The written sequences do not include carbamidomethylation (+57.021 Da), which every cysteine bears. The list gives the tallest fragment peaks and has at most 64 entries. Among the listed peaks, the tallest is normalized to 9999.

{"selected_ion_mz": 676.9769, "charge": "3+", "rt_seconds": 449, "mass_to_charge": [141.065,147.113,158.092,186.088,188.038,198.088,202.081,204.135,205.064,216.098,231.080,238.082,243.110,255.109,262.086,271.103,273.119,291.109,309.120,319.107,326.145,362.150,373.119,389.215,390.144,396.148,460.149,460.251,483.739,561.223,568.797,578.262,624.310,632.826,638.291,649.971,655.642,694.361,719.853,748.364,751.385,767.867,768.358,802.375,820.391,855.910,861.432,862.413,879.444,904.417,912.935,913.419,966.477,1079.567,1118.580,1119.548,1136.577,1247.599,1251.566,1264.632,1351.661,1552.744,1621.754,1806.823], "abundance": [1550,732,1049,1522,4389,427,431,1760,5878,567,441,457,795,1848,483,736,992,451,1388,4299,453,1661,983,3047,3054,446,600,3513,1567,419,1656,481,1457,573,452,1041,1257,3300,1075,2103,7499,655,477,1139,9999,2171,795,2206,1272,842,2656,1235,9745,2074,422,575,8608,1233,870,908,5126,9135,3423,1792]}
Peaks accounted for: y1 +K = 147.113, y2 +G = 204.135, y4 +GQ = 389.215, y5 +A = 460.251, y7 +PH = 694.361, y8 +G = 751.385, y9 +Q = 879.444, y10 +S = 966.477, y10++ = 483.739, y11 +L = 1079.567, y12 +G = 1136.577, y12++ = 568.797, y13 +Q = 1264.632, y13++ = 632.826, y14 +S = 1351.661, y15++ +S = 719.853, y16++ +G = 748.364, y17 +G = 1552.744, y18++ +S = 820.391, y19++ +A = 855.910, y20++ +N = 912.935, b2 +GM[+15.9949] = 205.064, b3 +N = 319.107, b4 +A = 390.144, y9-NH3 = 862.413, y12-H2O = 1118.580, y12-NH3 = 1119.548, y13-NH3 = 1247.599, y13-NH3++ = 624.310, y17-H2O++ = 767.867, y17-NH3++ = 768.358, y18-H2O = 1621.754, y20-H2O = 1806.823, y20-NH3++ = 904.417, b2-CH4SO = 141.065, b3-CH4SO = 255.109, b4-CH4SO = 326.145, b4-NH3 = 373.119, b5-NH3 = 460.149, a3 = 291.109, a4 = 362.150, parent-CH4SO+++ = 655.642, internal-NA-CO = 158.092, internal-NA = 186.088, internal-SQ-H2O = 198.088, internal-SGG = 202.081, internal-SQ = 216.098, internal-GQG = 243.110, internal-M[+15.9949]N = 262.086, internal-NAS = 273.119
Sequence: GM[+15.9949]NASGGSSQGLSQGPHAGQGK (99%)
PTMs: oxidation on M2
Molecular formula: C79H129N29O32S
Calculated mass: 2027.9079 Da
Precursor error: +0.5 ppm
Backbone bonds with an ion: 18 of 21
From protein: Uncharacterized protein (SMACR_01240, A0A8S8ZG55)
Organism: Sordaria macrospora
Precursor neutral mass: 2027.909 Da
Order taken from the database: G1-M2, P16-H17, G19-Q20

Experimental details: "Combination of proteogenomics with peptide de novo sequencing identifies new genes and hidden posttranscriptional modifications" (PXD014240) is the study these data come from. Sample organism: Sordaria macrospora. Digestion of the proteins employed trypsin.